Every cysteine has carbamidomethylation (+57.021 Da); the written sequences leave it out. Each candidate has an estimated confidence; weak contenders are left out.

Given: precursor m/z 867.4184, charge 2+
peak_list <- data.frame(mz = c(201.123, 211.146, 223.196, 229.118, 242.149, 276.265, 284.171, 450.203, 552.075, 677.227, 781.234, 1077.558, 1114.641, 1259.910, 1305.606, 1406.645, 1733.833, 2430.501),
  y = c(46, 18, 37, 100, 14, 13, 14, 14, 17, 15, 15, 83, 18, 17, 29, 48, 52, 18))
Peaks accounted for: y2 +HK 284.171, y10 1305.606, y11 +T 1406.645, b2 +DL 229.118, a2 201.123, precursor 1733.833
Call: DLVTDFEQFFAHHK 90%
PTMs: none
Molecular formula: C81H112N20O23
Precursor error: +0.8 ppm
Intensity explained: 51%
Backbone bonds with an ion: 4 of 13
From protein: succinate dehydrogenase (sdhB, A0A060HCL0)
Order taken from the database: D1-L2, D5-H12, H13-K14

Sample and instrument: The sample derives from Nitrososphaera viennensis EN76. The sample: strain: EN76; material: cells; treatment: copper limitation (TETA chelator); time: 13 days; extract: TRIzol protein extract. The digestion used trypsin. Spectra were acquired on Q Exactive Plus. Charge deconvolution was applied to those fragments whose charge was readable.